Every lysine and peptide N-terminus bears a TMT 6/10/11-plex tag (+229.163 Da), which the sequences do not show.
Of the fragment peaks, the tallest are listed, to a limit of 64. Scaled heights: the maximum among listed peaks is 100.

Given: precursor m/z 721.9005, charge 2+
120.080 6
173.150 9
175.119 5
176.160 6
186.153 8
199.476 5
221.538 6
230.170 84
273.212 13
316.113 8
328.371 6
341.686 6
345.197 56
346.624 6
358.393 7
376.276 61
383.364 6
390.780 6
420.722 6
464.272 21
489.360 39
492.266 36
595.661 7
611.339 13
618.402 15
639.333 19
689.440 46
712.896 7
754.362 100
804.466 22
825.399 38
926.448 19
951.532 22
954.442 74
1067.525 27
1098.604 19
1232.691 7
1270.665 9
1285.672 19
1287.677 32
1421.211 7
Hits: {"DFFDAEIK": "almost certain"}
Modifications: only the fixed ones
Chemical formula: C62[13C]8H105N11[15N]2O19
Share of listed intensity explained: 80%
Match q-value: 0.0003
Source protein: Bifunctional glutamate/proline--tRNA ligase (EPRS1, A0A8P0SFT2)
Position in protein: 1059-1066
Precursor neutral mass: 1441.786 Da
Residues whose order the peaks leave open: none
What each peak is:
120.080,imm F
230.170,tag ion
316.113,DAE internal
345.197,b1+
376.276,y1+
464.272,a2+
489.360,y2+
492.266,b2+
611.339,a3+
618.402,y3+
639.333,b3+
689.440,y4+
712.896,precursor-H2O++
754.362,b4+
804.466,y5+
825.399,b5+
926.448,a6+
951.532,y6+
954.442,b6+
1067.525,b7+
1098.604,y7+

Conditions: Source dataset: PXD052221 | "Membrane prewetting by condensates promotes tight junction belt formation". The biological material was derived from Canis lupus familiaris. Conditions of this sample: strain: MDCK-II. Protease for the digest: trypsin. Which instrument? Orbitrap Fusion Lumos.